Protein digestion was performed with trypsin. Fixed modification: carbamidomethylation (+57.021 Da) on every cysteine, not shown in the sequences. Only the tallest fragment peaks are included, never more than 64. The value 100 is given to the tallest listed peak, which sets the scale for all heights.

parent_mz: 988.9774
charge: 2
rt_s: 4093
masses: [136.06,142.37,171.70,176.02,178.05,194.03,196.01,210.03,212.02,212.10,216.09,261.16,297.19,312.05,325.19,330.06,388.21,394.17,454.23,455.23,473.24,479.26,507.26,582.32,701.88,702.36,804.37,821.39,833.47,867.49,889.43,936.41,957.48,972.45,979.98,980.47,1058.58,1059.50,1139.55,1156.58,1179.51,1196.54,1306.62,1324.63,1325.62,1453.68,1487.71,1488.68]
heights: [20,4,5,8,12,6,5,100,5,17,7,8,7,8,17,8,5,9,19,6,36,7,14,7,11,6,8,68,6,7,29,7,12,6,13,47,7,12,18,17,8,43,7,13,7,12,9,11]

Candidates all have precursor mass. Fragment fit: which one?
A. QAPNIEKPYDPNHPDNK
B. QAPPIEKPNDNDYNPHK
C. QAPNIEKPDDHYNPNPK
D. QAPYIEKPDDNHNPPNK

The answer is A.

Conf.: near certain, 99%
Fragment ions: 212.10 (internal-PN) | 261.16 (y2) | 325.19 (internal-PNI) | 394.17 (b4-17) | 454.23 (internal-PNIE) | 455.23 (y4-18) | 473.24 (y4) | 507.26 (b5-17) | 582.32 (internal-PNIEK) | 804.37 (y7-17) | 821.39 (y7) | 889.43 (y15^2) | 936.41 (y8) | 979.98 (prec-18^2) | 980.47 (prec-17^2) | 1139.55 (b10-17) | 1156.58 (b10) | 1179.51 (y10-17) | 1196.54 (y10) | 1306.62 (y11-18) | 1324.63 (y11) | 1453.68 (y12) | 1487.71 (b13-17)